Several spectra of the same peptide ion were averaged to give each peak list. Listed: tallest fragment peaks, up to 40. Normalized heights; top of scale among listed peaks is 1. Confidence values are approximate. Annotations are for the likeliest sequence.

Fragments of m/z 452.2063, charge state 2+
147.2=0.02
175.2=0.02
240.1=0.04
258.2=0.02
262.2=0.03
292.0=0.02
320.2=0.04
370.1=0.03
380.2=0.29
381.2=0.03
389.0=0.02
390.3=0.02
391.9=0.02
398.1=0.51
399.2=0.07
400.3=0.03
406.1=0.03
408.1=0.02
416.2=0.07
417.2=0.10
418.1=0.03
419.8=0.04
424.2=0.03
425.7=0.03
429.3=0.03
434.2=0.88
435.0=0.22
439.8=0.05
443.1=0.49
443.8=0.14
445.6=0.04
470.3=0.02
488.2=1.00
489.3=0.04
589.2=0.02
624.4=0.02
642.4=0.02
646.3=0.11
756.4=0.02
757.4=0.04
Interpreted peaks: 147.2 (y1) | 240.1 (b2-H2O) | 258.2 (b2) | 262.2 (y2) | 398.1 (b4-H2O) | 416.2 (b4) | 443.1 (precursor-H2O++) | 470.3 (y4-H2O) | 488.2 (y4) | 489.3 (y4 M+1) | 642.4 (b6) | 646.3 (y6) | 756.4 (y7-H2O)
What it could be:
#1 EQGTPEDK | almost certain
Modified residues: none | Elemental formula: C36H58N10O17 | Calculated mass: 902.3981 Da | Bond coverage: 4 of 7 | Protein match: Protein sly1 (sly1, O74534) | Taxon: Schizosaccharomyces pombe

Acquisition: This sample is of Schizosaccharomyces pombe origin. Ion dissociation was performed by CID. Fragment tolerance: 0.5 m/z.